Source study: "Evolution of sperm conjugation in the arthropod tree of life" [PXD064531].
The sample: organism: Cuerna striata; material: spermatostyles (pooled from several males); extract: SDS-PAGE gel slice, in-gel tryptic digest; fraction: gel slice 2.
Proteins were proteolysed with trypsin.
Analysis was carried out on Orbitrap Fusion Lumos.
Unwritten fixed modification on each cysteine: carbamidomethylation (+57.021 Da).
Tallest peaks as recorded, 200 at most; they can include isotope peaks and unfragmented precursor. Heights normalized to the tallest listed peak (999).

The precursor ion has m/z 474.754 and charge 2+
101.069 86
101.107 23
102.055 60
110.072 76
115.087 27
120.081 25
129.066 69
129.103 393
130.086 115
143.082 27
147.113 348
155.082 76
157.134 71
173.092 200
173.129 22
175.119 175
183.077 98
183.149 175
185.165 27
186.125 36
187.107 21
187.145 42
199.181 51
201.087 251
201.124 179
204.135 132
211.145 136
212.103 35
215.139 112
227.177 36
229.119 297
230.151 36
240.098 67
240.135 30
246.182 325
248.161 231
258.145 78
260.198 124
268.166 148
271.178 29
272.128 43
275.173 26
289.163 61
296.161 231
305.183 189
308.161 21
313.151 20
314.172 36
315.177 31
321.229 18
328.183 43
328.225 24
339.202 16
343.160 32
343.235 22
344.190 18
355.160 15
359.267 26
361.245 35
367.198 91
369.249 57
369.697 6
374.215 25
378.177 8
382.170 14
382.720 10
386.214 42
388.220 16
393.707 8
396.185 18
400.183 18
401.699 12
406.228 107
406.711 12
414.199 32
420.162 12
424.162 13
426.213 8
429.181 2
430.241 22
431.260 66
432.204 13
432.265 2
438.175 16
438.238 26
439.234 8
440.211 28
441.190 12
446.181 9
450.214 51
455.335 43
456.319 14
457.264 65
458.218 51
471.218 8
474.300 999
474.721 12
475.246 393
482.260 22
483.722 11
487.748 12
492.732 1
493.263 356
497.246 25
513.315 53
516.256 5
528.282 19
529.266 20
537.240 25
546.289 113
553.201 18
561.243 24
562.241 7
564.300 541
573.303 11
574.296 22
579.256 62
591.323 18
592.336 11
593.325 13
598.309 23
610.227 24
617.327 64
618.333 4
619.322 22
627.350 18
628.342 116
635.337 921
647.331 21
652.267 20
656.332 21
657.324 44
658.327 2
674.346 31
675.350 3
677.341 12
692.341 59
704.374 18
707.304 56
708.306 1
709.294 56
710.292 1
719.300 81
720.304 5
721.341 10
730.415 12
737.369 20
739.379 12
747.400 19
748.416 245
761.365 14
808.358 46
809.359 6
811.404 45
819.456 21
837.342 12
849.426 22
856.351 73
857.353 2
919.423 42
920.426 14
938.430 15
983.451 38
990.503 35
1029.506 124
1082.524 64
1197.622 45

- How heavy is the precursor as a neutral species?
  Taking the proton mass 1.00728 off the m/z and then multiplying by 2 gives 947.493 Da.

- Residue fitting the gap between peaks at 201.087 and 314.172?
  The two peaks differ by 113.085; this matches leucine or isoleucine (L/I), residue mass 113.084.

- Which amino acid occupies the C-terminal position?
  Residue: lysine (K).

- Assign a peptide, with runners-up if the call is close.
  EAIATSTAGK
Match confidence: 0.99
Lower-ranked matches: none close

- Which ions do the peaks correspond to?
  y1 147.113
y2 204.135
y3 275.173
y6 564.300
y7 635.337
y8 748.416
y9 819.456
b2 201.087
b3 314.172
y1-H2O 129.103
y1-NH3 130.086
y2-H2O 186.125
y2-NH3 187.107
y3-NH3 258.145
y6-H2O 546.289
y7-H2O 617.327
y8-H2O 730.415
b2-H2O 183.077
b3-H2O 296.161
b4-H2O 367.198
b7-H2O 656.332
a1 102.055
a2 173.092
K immonium 101.107
y7-H2O+i 618.333

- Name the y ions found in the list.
  y1, y2, y3, y6, y7, y8 and y9.

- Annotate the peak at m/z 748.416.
  The peak at m/z 748.416 is the ion y8, which here means the last 8 residues (IATSTAGK), charge 1+.

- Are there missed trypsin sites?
  Missed cleavages: none.